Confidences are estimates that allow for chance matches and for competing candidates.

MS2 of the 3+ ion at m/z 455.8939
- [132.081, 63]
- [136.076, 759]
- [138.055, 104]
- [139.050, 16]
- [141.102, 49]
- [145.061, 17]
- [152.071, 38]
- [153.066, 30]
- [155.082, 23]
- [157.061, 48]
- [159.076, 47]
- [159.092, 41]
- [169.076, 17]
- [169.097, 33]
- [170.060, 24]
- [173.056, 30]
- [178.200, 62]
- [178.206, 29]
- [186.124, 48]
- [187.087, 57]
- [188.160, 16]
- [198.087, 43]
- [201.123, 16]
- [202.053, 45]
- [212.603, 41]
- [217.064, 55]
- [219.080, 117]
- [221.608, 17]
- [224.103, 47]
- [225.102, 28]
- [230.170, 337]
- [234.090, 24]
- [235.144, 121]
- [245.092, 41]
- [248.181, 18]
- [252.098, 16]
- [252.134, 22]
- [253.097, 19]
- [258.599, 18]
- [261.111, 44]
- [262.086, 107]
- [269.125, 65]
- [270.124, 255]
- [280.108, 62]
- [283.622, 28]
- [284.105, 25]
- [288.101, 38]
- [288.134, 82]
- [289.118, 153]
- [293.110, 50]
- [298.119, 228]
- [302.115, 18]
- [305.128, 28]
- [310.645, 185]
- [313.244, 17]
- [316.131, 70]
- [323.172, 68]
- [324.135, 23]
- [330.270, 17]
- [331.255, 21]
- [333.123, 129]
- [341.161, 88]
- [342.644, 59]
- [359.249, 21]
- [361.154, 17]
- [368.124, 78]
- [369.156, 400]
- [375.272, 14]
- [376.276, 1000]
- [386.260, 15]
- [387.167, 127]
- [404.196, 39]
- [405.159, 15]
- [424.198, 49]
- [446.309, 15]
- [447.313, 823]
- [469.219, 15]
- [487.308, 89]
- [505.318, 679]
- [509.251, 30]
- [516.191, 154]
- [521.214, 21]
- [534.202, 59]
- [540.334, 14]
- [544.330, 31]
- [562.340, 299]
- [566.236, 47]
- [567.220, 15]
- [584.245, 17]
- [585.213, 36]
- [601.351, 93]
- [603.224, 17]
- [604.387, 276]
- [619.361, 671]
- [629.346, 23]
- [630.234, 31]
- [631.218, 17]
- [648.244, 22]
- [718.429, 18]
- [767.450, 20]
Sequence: EWAM[+15.9949]NVGDAK[+229.1629] - near certain
Theoretical neutral mass: 1364.6597 Da
Mass error: +0.1 ppm
Explained intensity: 51%
Protein match: Catechol O-methyltransferase (Comt, O88587)
Protein positions: 80-89
Measured neutral mass: 1364.660 Da
Order not shown by the fragments: E1-W2
Peak labels:
* 145.061 = int(GD-CO)
* 159.092 = W immonium
* 173.056 = int(GD)
* 219.080 = int(AM[+15.9949])
* 230.170 = tag ion
* 234.090 = int(M[+15.9949]N-CO)
* 262.086 = int(M[+15.9949]N)
* 288.134 = a2
* 298.119 = b2-H2O
* 316.131 = b2
* 333.123 = int(AM[+15.9949]N)
* 359.249 = y1-NH3
* 361.154 = int(M[+15.9949]NV)
* 369.156 = b3-H2O
* 376.276 = y1
* 387.167 = b3
* 405.159 = int(WAM[+15.9949])
* 447.313 = y2
* 516.191 = b4-H2O
* 534.202 = b4
* 544.330 = y3-H2O
* 562.340 = y3
* 584.245 = b5-CH4SO
* 601.351 = y4-H2O
* 619.361 = y4
* 630.234 = b5-H2O
* 631.218 = b5-NH3
* 648.244 = b5
* 718.429 = y5

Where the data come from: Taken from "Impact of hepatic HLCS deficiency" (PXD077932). The origin of the sample is Mus musculus. Recorded for this sample: run type: fraction series; material: liver; genotype: Hlcs floxed; time: 24 h fasted; tmt mix: eGFP-injected control and iCre-injected Hlcs liver knockout; fraction: 8. Enzymatic digestion was performed using trypsin. Fragmentation was carried out by HCD, with Orbitrap Fusion Lumos as the instrument.